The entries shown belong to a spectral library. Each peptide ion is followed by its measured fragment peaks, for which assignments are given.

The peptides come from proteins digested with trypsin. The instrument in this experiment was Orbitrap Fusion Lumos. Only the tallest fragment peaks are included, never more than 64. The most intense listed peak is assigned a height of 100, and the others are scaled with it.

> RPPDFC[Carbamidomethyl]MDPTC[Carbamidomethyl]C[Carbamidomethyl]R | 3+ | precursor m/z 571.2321
693.280 [100] y5
773.338 [40] b6
839.428 [39]
1045.505 [36]
1009.536 [34]
948.456 [28]
1019.403 [26] b8
466.242 [26] b4
613.309 [22] b5
596.230 [17] y4
523.258 [15]
738.386 [15]
861.419 [14]
1027.430 [14]
745.347 [14] a6
682.331 [14]
189.070 [13]
838.429 [13]
730.376 [10]
808.307 [10] y6
986.531 [10]
823.335 [10]
876.386 [9] a7
609.344 [9]
602.326 [8]
495.182 [8] y3
675.271 [8] y5-H2O
984.439 [8]
991.528 [8]
952.516 [8]
175.120 [7] y1
147.113 [7]
676.265 [7] y5-NH3
737.386 [6]
1122.523 [6]
1008.535 [6]
904.381 [6] b7
608.341 [6]
827.359 [6]
770.339 [5]
687.387 [5]
630.336 [5]
317.219 [5]
708.305 [5]
302.154 [4]
445.278 [4]
594.256 [4]
185.093 [4]
171.113 [4]
489.244 [4]
1120.497 [4]
606.215 [4]
882.510 [4]
691.268 [3]
713.356 [3]
637.381 [3]
563.280 [3]
939.354 [3] y7
274.105 [3]
869.401 [3]
947.421 [3]
254.158 [3] b2
246.183 [3]
970.399 [3]
Estimated confidence: 0.99

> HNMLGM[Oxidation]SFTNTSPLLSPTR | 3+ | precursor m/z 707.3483
783.473 [100] y7
1365.719 [37]
1069.466 [25]
231.098 [23]
870.504 [22] y8
1394.756 [21]
573.336 [20] y5
460.252 [19] y4
886.506 [18]
1268.681 [18]
1462.776 [16]
686.418 [15] y6
909.432 [15]
723.364 [14]
971.542 [13] y9
175.119 [12] y1
203.103 [11]
1085.583 [11] y10
865.407 [11] b16-H2O^2+
800.463 [10]
553.254 [10] b5
510.257 [10]
787.327 [10] b7
769.314 [10] b7-H2O
305.182 [10]
977.484 [10]
910.452 [9]
652.335 [9]
1186.625 [8]
496.234 [8] b4
700.293 [8] b6
232.110 [8]
373.219 [7] y3
183.149 [7] int(PL-CO)
242.151 [7]
252.109 [7] b2
214.155 [6]
204.134 [6]
1269.667 [6]
171.113 [6] int(LG)
211.144 [6] int(PL)
383.152 [6] b3
1339.639 [6]
1068.560 [6] y10-NH3
215.139 [6]
934.401 [6] b8
1019.499 [6]
258.109 [6]
1169.602 [6] y11-NH3
799.467 [6]
863.411 [6]
1166.544 [6]
355.164 [6]
576.254 [6]
1017.421 [5] b9-H2O
581.297 [5]
1182.565 [5]
599.328 [5]
1035.448 [5] b9
481.257 [5]
643.257 [5]
1171.623 [5]
1348.682 [5]
365.140 [5] b3-H2O
Estimated confidence: 0.99

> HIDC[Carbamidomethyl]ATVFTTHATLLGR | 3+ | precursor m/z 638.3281
630.393 [100] y6
1116.614 [98] y10
767.451 [97] y7
969.550 [73] y9
937.439 [69]
223.155 [68] a2
797.359 [59] b7
1275.580 [53]
868.498 [49] y8
559.355 [47] y5
680.281 [45] b6-H2O
698.294 [32] b6
251.150 [30] b2
677.360 [30]
1045.470 [28] b9
912.374 [28]
607.277 [27]
1215.672 [27] y11
1011.442 [26]
881.346 [26]
1063.459 [25]
1316.727 [25] y12
175.119 [24] y1
823.395 [23] y15-NH3^2+
1029.562 [22]
617.293 [21]
779.349 [21] b7-H2O
676.326 [21]
597.251 [20] b5
1662.808 [19] y15
228.135 [19]
430.139 [19]
892.492 [18]
173.128 [17] int(TV-CO)
902.425 [17]
944.432 [16] b8
577.258 [15]
1148.550 [15]
201.123 [14] int(TV)
764.360 [14]
901.416 [13]
1121.552 [13]
994.434 [13]
583.265 [13]
1050.515 [12]
1098.607 [11] y10-H2O
976.370 [11]
276.065 [11] int(DC[Carbamidomethyl])
529.213 [11]
313.187 [11]
1027.458 [11] b9-H2O
1034.526 [11]
1283.585 [10] b11
178.134 [10]
792.405 [10]
183.113 [10] int(TV-H2O)
621.285 [10]
1387.775 [9] y13
261.157 [9]
833.366 [9]
226.118 [9]
345.224 [9] y3
526.211 [9] b4
458.309 [8] y4
Estimated confidence: 0.99

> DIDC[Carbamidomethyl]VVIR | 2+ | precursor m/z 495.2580
761.398 [100] y6
201.124 [78] a2
646.373 [34] y5
875.445 [32]
175.119 [19] y1
788.420 [18]
486.342 [16] y4
387.273 [15] y3
675.334 [14]
546.291 [11]
229.119 [9] b2
744.353 [8]
199.181 [8]
173.129 [7]
588.327 [7]
375.135 [6] int(DC[Carbamidomethyl]V)
884.469 [6]
304.163 [6]
183.113 [5]
276.066 [5] int(DC[Carbamidomethyl])
120.081 [5]
288.204 [5] y2
474.205 [4] int(DC[Carbamidomethyl]VV)
284.125 [4]
301.188 [4]
169.134 [4]
156.102 [4]
305.162 [3]
271.177 [3] y2-NH3
743.369 [3]
217.137 [3]
615.300 [3]
227.176 [3]
110.071 [3]
663.314 [3]
801.438 [3]
433.208 [3]
657.322 [3]
141.102 [3]
133.061 [2]
370.246 [2] y3-NH3
215.139 [2]
344.146 [2] b3
131.118 [2]
902.493 [2]
425.263 [2]
243.135 [2]
962.464 [2]
158.093 [2] y1-NH3
129.102 [2]
242.151 [2]
136.076 [2]
670.391 [2]
330.167 [2]
197.129 [2]
687.395 [2]
999.512 [2]
296.198 [2]
413.169 [2]
633.333 [2]
771.383 [2]
857.435 [2]
748.367 [2]
1109.544 [2]
Estimated confidence: 0.99

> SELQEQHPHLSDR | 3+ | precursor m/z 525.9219
1051.555 [100]
724.375 [32] y6
1229.573 [14] y10-NH3
691.352 [7]
217.082 [7] b2
189.087 [6] a2
1359.670 [6] y11
855.299 [6]
175.119 [5] y1
1118.536 [5] y9
861.432 [4] y7
1100.525 [4] y9-H2O
400.231 [4]
627.321 [3] y5
398.212 [3]
490.262 [3] y4
1246.589 [3] y10
517.762 [3]
953.504 [3]
785.351 [2]
887.445 [2]
843.421 [2] y7-H2O
614.796 [2] y10-H2O^2+
913.408 [2]
877.428 [2]
169.134 [2]
972.471 [2] y8-NH3
431.221 [2] y7^2+
377.176 [2] y3
508.236 [2]
852.457 [2]
954.366 [2]
478.207 [2]
235.119 [2]
1211.566 [2]
244.166 [2]
361.198 [2]
242.151 [2]
792.357 [2]
197.129 [2]
147.113 [2]
171.076 [1]
923.429 [1]
154.050 [1]
749.375 [1]
774.349 [1]
760.342 [1]
266.125 [1]
517.269 [1]
647.266 [1]
989.493 [1] y8
895.435 [1]
675.350 [1]
707.351 [1] y6-NH3
249.097 [1]
506.201 [1]
512.270 [1]
561.286 [1]
Estimated confidence: 0.99